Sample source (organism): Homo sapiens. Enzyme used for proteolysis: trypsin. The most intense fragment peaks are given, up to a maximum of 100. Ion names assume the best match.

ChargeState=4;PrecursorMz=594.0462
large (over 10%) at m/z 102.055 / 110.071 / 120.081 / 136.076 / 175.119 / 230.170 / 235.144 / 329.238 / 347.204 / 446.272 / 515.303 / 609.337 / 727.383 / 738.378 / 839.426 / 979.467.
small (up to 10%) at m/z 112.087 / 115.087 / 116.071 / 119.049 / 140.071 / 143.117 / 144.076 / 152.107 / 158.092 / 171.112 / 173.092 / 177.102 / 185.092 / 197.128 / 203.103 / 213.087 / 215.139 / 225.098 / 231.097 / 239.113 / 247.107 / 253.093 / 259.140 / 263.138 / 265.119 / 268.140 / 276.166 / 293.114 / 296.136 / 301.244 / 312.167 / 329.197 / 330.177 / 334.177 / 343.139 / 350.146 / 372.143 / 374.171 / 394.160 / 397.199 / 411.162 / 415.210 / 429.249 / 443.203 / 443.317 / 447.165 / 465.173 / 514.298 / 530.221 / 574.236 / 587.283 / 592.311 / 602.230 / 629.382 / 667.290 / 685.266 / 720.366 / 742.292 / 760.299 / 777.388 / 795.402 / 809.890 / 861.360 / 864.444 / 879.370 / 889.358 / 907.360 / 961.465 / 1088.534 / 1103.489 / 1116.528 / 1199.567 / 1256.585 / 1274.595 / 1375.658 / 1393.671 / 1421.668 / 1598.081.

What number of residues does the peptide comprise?
Residues: 19.

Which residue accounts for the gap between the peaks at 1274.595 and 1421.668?
The residue mass of phenylalanine (F) is 147.068, which matches the gap of 147.073.

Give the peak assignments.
{"b(3)": 515.303, "imm Y": 136.076, "y(5)": 609.337, "y(3)": 347.204, "y(4)": 446.272, "imm F": 120.081, "imm H": 110.071, "y(1)": 175.119, "b(7)": 979.467, "b(5)": 727.383, "y(6)": 738.378, "y(7)": 839.426, "whole tag": 230.170, "imm E": 102.055, "internal-YV-CO": 235.144, "b(1)": 329.238, "internal-TE": 231.097, "b(10)": 1274.595, "a(11)": 1393.671, "y(2)-NH3": 259.140, "y(1)-NH3": 158.092, "y(3)-NH3": 330.177, "internal-DH": 253.093, "y(2)": 276.166, "internal-TE-CO": 203.103, "b(8)": 1116.528, "b(10)-H2O": 1256.585, "a(1)": 301.244, "y(6)-H2O": 720.366, "internal-AT": 173.092, "b(11)": 1421.668, "a(8)": 1088.534, "internal-YV": 263.138, "internal-DPDH": 465.173, "b(9)-H2O": 1199.567, "internal-DP": 213.087, "b(6)": 864.444, "internal-EY-CO": 265.119, "internal-PDHDH": 602.230, "internal-HTG": 296.136, "internal-LT-H2O": 197.128, "internal-TEY": 394.160, "internal-EY": 293.114, "internal-HT": 239.113, "imm R-NH3": 112.087, "internal-DH-CO": 225.098, "internal-DP-CO": 185.092, "y(4)-NH3": 429.249, "internal-PDH": 350.146, "internal-HTGF": 443.203, "internal-VA": 171.112, "internal-DHTG": 411.162, "internal-LT": 215.139, "internal-YVA": 334.177, "b(7)-H2O": 961.465, "y(3)-H2O": 329.197, "internal-VA-CO": 143.117, "y(5)-NH3": 592.311}

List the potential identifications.
(tmt)-VADPDHDHTGFLTEYVATR (secure, 99%)

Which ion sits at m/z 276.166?
m/z 276.166 is due to y(2), that is, the last 2 residues (TR), charge 1+.

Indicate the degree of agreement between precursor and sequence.
Calculated m/z: 594.0473; error: -1.8 ppm.